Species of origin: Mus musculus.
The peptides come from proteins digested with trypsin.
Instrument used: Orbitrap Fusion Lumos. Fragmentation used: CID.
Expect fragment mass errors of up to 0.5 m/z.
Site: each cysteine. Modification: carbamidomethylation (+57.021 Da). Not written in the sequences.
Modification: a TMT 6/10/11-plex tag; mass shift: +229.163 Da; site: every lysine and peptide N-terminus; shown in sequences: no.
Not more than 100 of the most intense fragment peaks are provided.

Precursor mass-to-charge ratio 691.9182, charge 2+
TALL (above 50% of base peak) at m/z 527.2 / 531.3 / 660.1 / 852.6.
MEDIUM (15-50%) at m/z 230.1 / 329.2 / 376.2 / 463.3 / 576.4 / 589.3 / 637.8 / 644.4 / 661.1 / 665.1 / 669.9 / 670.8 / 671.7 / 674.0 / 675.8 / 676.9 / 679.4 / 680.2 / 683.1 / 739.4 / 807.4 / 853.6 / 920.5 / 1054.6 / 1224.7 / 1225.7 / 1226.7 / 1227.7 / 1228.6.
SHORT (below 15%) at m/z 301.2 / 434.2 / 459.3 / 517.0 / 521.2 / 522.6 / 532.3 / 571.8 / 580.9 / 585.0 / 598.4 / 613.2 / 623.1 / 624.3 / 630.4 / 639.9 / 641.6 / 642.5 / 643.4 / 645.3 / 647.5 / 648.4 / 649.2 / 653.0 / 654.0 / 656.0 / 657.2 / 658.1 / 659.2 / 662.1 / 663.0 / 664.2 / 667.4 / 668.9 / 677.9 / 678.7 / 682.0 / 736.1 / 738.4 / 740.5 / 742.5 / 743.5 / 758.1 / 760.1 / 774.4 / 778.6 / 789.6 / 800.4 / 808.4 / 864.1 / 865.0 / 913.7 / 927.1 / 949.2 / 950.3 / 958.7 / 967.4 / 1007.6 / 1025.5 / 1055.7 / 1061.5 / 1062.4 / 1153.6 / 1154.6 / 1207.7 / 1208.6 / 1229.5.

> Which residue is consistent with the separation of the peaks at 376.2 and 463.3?
Difference 87.1, in line with serine (S) (residue mass 87.0).

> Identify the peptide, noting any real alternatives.
VSDIYLSK
Probability: 99%

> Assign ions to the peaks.
301.2 a_1 | 329.2 b_1 | 376.2 y_1 | 463.3 y_2 | 531.3 b_3 | 532.3 b_3 M+1 | 576.4 y_3 | 644.4 b_4 | 645.3 b_4 M+1 | 683.1 precursor-H2O++ | 739.4 y_4 | 740.5 y_4 M+1 | 807.4 b_5 | 808.4 b_5 M+1 | 852.6 y_5 | 853.6 y_5 M+1 | 920.5 b_6 | 967.4 y_6 | 1007.6 b_7 | 1054.6 y_7 | 1055.7 y_7 M+1

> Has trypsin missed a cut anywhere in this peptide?
It has none.

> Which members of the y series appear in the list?
y1, y2, y3, y4, y5, y6 and y7.

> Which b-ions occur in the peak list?
b1, b3, b4, b5, b6 and b7.

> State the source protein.
HECT domain E3 ubiquitin protein ligase 4 (Hectd4, E9Q2E4), residues 3699 to 3706.